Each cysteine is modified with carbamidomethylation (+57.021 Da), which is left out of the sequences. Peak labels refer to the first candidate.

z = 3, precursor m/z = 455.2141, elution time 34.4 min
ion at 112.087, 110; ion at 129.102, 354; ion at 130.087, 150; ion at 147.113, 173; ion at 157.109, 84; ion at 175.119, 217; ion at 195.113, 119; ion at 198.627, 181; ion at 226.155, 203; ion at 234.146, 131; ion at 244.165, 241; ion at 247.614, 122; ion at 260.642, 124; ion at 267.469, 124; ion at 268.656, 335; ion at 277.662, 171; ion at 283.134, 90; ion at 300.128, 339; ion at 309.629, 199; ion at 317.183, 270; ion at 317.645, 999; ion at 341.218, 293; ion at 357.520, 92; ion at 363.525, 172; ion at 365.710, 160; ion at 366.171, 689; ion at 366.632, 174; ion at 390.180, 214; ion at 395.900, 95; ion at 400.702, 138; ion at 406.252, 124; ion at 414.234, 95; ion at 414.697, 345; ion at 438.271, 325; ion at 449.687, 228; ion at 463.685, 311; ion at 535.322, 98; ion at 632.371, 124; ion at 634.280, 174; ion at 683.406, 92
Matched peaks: 147.11 -> y1; 244.17 -> y2; 341.22 -> y3; 438.27 -> y4; 535.32 -> y5; 632.37 -> y6; 157.11 -> b2^2; 247.61 -> b3^2; 283.13 -> b4^2; 366.63 -> b5^2; 463.69 -> b7^2; 129.10 -> y1-H2O; 130.09 -> y1-NH3; 226.16 -> y2-H2O; 198.63 -> b3-H3PO4^2; 234.15 -> b4-H3PO4^2; 634.28 -> b5-H3PO4; 317.65 -> b5-H3PO4^2; 366.17 -> b6-H3PO4^2; 414.70 -> b7-H3PO4^2; 195.11 -> int PP; 112.09 -> immonium R-NH3
Match: RRT(+79.97)AS(+79.97)PPPPPK [confident]
Modifications: phosphorylation on T3 and phosphorylation on S5; Molecular formula: C53H92N18O20P2; Precursor mass error: -0.4 ppm; Intensity explained: 63%; Bond coverage: 9 of 10; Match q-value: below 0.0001; Species: Homo sapiens

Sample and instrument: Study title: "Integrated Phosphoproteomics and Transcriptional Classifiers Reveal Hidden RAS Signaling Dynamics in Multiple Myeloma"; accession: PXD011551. The sample comes from Homo sapiens. Digestion was done with trypsin. Spectra were recorded on Q Exactive Plus using HCD fragmentation.